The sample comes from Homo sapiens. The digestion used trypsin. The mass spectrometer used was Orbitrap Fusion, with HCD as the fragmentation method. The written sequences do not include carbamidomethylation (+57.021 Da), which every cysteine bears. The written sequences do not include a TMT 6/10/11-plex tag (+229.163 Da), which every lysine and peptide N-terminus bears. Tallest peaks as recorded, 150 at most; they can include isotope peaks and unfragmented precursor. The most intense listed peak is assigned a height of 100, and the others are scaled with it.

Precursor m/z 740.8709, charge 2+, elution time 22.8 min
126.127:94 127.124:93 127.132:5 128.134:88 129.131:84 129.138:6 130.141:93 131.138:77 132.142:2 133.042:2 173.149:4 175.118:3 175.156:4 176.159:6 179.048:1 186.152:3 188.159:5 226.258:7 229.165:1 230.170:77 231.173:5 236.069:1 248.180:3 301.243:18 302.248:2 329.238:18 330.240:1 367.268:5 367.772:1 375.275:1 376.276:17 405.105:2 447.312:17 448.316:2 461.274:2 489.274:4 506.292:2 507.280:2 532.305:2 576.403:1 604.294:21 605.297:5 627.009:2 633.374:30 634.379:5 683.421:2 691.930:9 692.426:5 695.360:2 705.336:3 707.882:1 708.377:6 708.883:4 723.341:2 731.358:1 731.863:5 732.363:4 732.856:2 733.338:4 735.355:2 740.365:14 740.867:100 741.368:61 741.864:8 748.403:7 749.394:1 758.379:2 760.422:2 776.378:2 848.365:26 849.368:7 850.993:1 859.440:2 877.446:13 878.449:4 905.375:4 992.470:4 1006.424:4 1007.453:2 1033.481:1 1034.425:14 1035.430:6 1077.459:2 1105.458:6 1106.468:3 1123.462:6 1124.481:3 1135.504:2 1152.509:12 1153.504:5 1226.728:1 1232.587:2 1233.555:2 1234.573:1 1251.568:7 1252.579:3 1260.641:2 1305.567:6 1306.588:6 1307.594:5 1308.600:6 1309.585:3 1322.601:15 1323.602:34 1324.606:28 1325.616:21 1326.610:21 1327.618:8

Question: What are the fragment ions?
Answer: 376.28 -> y1 +K | 447.31 -> y2 +A | 633.37 -> y4 +GE | 748.40 -> y5 +D | 877.45 -> y6 +E | 992.47 -> y7 +D | 1152.51 -> y8 +C | 329.24 -> b1 +V | 489.27 -> b2 +C | 604.29 -> b3 +D | 733.34 -> b4 +E | 848.37 -> b5 +D | 905.38 -> b6 +G | 1034.43 -> b7 +E | 1105.46 -> b8 +A | 859.44 -> y6-H2O | 301.24 -> a1 | 461.27 -> a2 | 731.86 -> prec-H2O++ | 740.87 -> prec++ | 405.11 -> internal CDE | 133.04 -> imm(C(cam)) | 230.17 -> whole tag | 126.13 -> tag reporter | 127.12 -> tag reporter | 127.13 -> tag reporter | 128.13 -> tag reporter | 129.13 -> tag reporter | 129.14 -> tag reporter | 130.14 -> tag reporter | 131.14 -> tag reporter | 132.14 -> tag reporter M+1 | 231.17 -> whole tag M+1 | 302.25 -> a1 M+1 | 330.24 -> b1 M+1 | 448.32 -> y2 M+1 | 605.30 -> b3 M+1 | 634.38 -> y4 M+1 | 732.36 -> prec-H2O++ M+1 | 741.37 -> prec++ M+1 | 741.86 -> prec++ M+2 | 849.37 -> b5 M+1 | 878.45 -> y6 M+1 | 1035.43 -> b7 M+1 | 1106.47 -> b8 M+1 | 1153.50 -> y8 M+1

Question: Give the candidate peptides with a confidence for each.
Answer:
1. VCDEDGEAK (99%)

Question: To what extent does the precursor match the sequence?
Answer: Calculated m/z: 740.8713; error: -0.6 ppm.

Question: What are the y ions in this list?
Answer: y1, y2, y4, y5, y6, y7 and y8.

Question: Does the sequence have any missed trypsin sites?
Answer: The peptide contains none.